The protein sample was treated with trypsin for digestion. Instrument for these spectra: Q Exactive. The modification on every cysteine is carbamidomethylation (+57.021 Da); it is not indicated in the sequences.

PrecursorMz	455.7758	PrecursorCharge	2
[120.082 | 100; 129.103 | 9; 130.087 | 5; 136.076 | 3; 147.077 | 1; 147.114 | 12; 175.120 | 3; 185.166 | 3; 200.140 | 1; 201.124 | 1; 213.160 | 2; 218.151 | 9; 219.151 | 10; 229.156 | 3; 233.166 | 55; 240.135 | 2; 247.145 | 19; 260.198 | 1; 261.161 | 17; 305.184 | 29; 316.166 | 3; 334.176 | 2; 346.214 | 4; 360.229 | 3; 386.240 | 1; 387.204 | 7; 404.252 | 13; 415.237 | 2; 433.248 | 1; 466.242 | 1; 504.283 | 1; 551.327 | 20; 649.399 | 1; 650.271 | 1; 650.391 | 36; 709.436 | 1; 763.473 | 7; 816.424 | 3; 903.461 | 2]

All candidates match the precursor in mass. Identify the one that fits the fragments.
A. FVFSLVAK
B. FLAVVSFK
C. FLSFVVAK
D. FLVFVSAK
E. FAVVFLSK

Candidate D: FLVFVSAK.

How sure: near certain, 99%
Annotation:
147.114: y1
218.151: y2
305.184: y3
404.252: y4
551.327: y5
650.391: y6
763.473: y7
261.161: b2
360.229: b3
129.103: y1-H2O
130.087: y1-NH3
200.140: y2-H2O
201.124: y2-NH3
386.240: y4-H2O
233.166: a2
185.166: internal LV-CO
213.160: internal LV
219.151: internal VF-CO
247.145: internal VF
316.166: internal FVS-H2O
334.176: internal FVS
346.214: internal VFV
433.248: internal VFVS
120.082: Imm-F